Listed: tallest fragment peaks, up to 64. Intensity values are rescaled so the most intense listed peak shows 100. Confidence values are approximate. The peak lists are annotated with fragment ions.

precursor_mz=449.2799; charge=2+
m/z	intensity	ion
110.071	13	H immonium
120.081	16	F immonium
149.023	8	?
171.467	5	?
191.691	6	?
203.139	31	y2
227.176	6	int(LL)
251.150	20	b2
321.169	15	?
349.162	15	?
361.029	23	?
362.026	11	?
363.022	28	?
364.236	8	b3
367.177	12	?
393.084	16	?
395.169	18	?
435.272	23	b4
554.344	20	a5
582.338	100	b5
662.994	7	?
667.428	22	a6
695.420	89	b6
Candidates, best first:
1. HLLAFLLA (0.98)
Molecular formula: C45H72N10O9 | Calculated monoisotopic mass: 896.5484 Da | Intensity explained: 68% | Source protein: Eukaryotic translation initiation factor 2 subunit 2 (Eif2s2, A0A8C2QCM5) | Species: Cricetulus griseus | Neutral mass: 896.545 Da | Termini: one end was not made by the enzyme | Order not fixed by the main ion series: H1-L2, L7-A8

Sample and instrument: Organism(s): Cricetulus griseus. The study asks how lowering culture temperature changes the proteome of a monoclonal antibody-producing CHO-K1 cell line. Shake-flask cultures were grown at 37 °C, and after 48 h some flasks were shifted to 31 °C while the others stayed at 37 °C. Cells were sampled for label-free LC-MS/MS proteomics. Sample conditions: strain: CHO-K1 (monoclonal antibody producing); material: cells; medium: SFM-II; treatment: temperature shift to 31 °C. enzyme=trypsin. Spectra from Orbitrap Eclipse, fragmentation method HCD.